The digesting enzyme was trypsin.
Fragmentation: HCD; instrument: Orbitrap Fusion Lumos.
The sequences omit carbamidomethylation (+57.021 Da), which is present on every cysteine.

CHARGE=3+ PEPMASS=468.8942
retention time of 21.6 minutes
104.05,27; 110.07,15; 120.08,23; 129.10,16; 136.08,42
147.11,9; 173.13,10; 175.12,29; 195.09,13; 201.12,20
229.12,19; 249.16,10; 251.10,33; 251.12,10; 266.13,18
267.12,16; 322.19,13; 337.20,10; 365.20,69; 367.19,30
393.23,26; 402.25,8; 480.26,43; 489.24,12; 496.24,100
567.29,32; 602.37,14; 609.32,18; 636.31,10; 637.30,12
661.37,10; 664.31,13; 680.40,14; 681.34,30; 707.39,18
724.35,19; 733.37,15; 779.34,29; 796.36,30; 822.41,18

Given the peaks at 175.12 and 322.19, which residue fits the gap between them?
The spacing comes out at 147.07. That corresponds to phenylalanine (F), residue mass 147.07.

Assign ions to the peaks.
496.24 -> b5 | 365.20 -> b4 | 480.26 -> y4 | 567.29 -> y5 | 681.34 -> y6 | 796.36 -> y7 | 779.34 -> y7-NH3 | 175.12 -> y1 | 104.05 -> immonium M | 393.23 -> y3 | 120.08 -> immonium F | 201.12 -> internal ID-CO | 229.12 -> internal ID | 724.35 -> b7 | 609.32 -> b6 | 266.13 -> b3 | 110.07 -> immonium H | 322.19 -> y2 | 664.31 -> y6-NH3 | 195.09 -> b2 | 337.20 -> a4

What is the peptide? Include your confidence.
HGAVMIDNSSAFR
Confidence: firm

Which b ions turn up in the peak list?
b2, b3, b4, b5, b6 and b7.

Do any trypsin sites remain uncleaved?
No site was missed.

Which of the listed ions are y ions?
y1, y2, y3, y4, y5, y6 and y7.

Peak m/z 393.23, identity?
At m/z 393.23 the ion is y3, which denotes the last 3 residues (AFR), charge 1+.